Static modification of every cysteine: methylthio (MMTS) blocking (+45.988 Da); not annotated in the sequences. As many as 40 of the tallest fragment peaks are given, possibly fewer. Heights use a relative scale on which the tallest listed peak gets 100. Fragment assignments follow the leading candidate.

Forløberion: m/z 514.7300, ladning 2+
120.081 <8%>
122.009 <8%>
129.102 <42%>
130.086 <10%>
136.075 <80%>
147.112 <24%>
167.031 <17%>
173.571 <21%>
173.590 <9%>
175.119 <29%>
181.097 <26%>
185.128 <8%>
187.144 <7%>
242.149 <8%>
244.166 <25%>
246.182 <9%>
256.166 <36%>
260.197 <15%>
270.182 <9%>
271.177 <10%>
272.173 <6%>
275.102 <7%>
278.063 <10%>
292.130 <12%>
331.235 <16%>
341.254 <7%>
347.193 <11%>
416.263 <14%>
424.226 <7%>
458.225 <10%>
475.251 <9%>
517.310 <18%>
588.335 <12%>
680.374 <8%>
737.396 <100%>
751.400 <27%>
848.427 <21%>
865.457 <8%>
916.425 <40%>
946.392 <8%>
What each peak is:
136.075  imm Y
129.102  y1-H2O
751.400  y6
147.112  y1
588.335  y5
347.193  y3
278.063  b2
458.225  y4-NH3
130.086  y1-NH3
475.251  y4
122.009  a1
Candidate: CQYLQAEK (confident)
Precursor error: -1.2 ppm
Bonds covered: 5 of 7
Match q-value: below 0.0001
Protein match: Myosin-9 (Myh9, Q8VDD5)
Species: Mus musculus
Observed mass: 1027.445 Da
Residues whose order the peaks leave open: C1-Q2, A6-E7
Probably co-isolated: YQGYTGALR/2 at m/z 514.76, with y1 175.119, b2 292.130, y4 416.263, y5 517.310, y6 680.374, y7 737.396, y8 865.457

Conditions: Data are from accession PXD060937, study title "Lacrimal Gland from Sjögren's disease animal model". The sample was obtained from Mus musculus. Sample details: material: lacrimal gland; strain: NOR/LtJ (NOD-derived); health: Sjögren's disease model (dry eye); time: 38 weeks of age; extract: urea lysate, S-Trap tryptic digest. Protease for the digest: trypsin. How were the spectra acquired? On Orbitrap Fusion ETD, using HCD.